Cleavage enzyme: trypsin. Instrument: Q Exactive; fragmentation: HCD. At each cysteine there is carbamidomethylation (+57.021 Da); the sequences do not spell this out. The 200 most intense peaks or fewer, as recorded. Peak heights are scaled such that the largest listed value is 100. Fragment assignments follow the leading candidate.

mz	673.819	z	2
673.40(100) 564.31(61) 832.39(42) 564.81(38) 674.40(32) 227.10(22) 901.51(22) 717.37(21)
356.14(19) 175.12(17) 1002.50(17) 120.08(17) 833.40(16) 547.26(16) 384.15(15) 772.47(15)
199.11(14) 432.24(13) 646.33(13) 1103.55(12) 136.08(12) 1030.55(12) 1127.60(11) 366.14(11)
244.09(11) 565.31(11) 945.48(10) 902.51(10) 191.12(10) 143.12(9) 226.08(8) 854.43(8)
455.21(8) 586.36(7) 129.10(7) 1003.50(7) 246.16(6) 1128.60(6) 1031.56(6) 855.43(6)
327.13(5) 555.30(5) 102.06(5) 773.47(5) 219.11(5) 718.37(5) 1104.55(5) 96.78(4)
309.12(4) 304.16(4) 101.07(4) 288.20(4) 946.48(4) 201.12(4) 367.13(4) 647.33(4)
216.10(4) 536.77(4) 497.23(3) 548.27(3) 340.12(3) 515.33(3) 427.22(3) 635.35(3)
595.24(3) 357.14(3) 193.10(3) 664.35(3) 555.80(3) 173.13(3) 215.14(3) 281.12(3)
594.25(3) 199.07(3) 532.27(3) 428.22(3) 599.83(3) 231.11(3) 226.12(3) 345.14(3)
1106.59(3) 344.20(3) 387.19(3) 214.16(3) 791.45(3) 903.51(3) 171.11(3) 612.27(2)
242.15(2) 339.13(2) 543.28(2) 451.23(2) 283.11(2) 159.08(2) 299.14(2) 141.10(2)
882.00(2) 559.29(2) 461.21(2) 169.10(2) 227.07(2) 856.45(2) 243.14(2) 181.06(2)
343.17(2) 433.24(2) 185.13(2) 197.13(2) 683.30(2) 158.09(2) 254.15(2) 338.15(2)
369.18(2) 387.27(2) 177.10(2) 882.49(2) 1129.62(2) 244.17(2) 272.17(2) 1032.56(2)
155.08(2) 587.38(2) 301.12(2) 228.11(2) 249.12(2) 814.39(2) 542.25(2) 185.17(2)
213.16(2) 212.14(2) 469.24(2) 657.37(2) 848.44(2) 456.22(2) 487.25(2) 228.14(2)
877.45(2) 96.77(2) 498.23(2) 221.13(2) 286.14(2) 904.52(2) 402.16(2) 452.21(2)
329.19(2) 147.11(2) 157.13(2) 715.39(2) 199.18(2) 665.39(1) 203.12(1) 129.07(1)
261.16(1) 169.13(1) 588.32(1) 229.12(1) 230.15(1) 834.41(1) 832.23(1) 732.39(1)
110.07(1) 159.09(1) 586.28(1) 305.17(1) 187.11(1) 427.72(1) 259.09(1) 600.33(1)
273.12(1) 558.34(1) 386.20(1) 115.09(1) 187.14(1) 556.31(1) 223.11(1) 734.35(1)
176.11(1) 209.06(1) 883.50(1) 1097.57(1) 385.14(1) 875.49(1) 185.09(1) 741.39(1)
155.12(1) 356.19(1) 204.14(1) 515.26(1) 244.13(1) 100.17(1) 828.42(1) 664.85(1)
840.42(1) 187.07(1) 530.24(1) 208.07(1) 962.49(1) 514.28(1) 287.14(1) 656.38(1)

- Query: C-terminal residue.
  Arginine, symbol R.

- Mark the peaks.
  y1 +R at 175.12; y2 +A at 246.16; y3 +W at 432.24; y4 +D at 547.26; y5 +V at 646.33; y6 +A at 717.37; y7 +D at 832.39; y8 +L at 945.48; y9 +G at 1002.50; y10 +T at 1103.55; b2 +EN at 244.09; b3 +T at 345.14; b4 +G at 402.16; y1-NH3 at 158.09; y4-NH3 at 530.24; y7-H2O at 814.39; y10-H2O++ at 543.28; b2-H2O at 226.08; b2-NH3 at 227.07; b3-H2O at 327.13; b4-H2O at 384.15; b5-H2O at 497.23; b7-H2O at 683.30; a1 at 102.06; a2 at 216.10; internal-NTG at 273.12; internal-NTGL at 386.20; internal-TGLD at 387.19; imm W at 159.09; y3 13C at 433.24; y4 13C at 548.27; y5 13C at 647.33; y6 13C at 718.37; y7 13C at 833.40; y7 13C2 at 834.41; y8 13C at 946.48; y9 13C at 1003.50; y10 13C at 1104.55

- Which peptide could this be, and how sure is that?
  * ENTGLDAVDWAR [confident]